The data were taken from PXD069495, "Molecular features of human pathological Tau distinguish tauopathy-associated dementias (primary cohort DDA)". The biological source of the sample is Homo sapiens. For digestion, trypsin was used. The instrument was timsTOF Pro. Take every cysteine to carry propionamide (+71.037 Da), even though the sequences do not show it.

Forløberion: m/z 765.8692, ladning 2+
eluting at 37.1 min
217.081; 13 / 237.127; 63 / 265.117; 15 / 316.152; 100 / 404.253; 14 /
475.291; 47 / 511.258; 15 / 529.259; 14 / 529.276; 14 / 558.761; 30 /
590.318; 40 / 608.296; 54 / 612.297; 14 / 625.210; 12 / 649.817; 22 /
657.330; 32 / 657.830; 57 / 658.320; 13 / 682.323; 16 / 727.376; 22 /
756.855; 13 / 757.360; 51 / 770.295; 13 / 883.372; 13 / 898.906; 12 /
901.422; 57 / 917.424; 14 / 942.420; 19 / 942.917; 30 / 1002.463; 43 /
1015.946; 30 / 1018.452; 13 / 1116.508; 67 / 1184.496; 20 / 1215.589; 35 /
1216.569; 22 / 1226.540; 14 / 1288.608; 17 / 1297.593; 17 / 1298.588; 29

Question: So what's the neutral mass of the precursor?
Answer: The value is 1529.724 Da, the product of (m/z − 1.00728) and 2.

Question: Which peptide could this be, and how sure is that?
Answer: TDVVNTCHDAGISK
Assignment confidence: 99%

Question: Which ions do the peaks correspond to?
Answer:
217.081 → b2
316.152 → b3
404.253 → y4
475.291 → y5
511.258 → b5-H2O
529.259 → b5
558.761 → y10(2+)
590.318 → y6
608.296 → y11(2+)
612.297 → b6-H2O
657.830 → y12(2+)
727.376 → y7
756.855 → precursor-H2O(2+)
757.360 → precursor-NH3(2+)
901.422 → y8
1002.463 → y9
1116.508 → y10
1184.496 → b11
1215.589 → y11
1297.593 → b12

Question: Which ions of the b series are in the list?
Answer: b2, b3, b5, b11 and b12.